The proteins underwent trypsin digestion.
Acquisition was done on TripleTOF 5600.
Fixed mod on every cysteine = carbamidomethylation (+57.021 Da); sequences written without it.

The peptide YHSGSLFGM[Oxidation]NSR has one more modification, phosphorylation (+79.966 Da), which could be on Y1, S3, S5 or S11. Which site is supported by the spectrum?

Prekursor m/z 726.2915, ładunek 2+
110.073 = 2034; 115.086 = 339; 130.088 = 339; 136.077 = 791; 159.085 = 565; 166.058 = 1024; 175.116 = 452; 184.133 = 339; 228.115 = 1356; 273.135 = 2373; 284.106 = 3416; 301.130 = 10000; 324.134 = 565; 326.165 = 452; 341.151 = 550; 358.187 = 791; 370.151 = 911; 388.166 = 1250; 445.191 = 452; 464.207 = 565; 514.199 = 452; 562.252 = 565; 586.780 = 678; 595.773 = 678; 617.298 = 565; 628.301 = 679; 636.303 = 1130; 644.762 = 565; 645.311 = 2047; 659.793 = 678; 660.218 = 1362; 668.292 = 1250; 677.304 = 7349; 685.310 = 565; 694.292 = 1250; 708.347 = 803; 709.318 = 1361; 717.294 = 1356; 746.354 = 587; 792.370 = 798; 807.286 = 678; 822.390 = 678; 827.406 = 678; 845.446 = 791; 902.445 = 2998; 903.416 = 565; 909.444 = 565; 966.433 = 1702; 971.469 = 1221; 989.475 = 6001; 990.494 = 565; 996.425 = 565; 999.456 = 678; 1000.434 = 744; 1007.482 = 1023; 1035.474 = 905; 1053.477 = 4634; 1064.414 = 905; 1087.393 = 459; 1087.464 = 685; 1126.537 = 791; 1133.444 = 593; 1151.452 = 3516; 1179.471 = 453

Modification site S11, peptide YHSGSLFGM[Oxidation]NS[Phospho]R. Take b(6) at 645.311, y(5) at 660.218 and b(7) at 792.370: this evidence fits S11 and not S5. For b(3) at 388.166, b(6) at 645.311 and y(5) at 660.218, S11 gives a match and placement on S3 gives none. The fragment evidence, b(2) at 301.130, b(6) at 645.311 and y(10) at 1151.452, agrees with S11 but not with Y1.

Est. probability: 99%
Fragment ions: 175.116 (y(1)), 660.218 (y(5)), 807.286 (y(6)), 1064.414 (y(9)), 1151.452 (y(10)), 644.762 (y(11)^2+), 301.130 (b(2)), 388.166 (b(3)), 445.191 (b(4)), 645.311 (b(6)), 792.370 (b(7)), 996.425 (b(9)), 358.187 (y(3)-H3PO4), 709.318 (y(6)-H3PO4), 822.390 (y(7)-H3PO4), 966.433 (y(9)-H3PO4), 1053.477 (y(10)-H3PO4), 1087.464 (y(10)-CH4SO), 1133.444 (y(10)-H2O), 595.773 (y(11)-H3PO4^2+), 370.151 (b(3)-H2O), 514.199 (b(5)-H2O), 1179.471 (b(11)-H3PO4), 273.135 (a(2)), 677.304 (parent-H3PO4^2+), 694.292 (parent-CH4SO^2+), 717.294 (parent-H2O^2+), 110.073 (imm. H), 136.077 (imm. Y)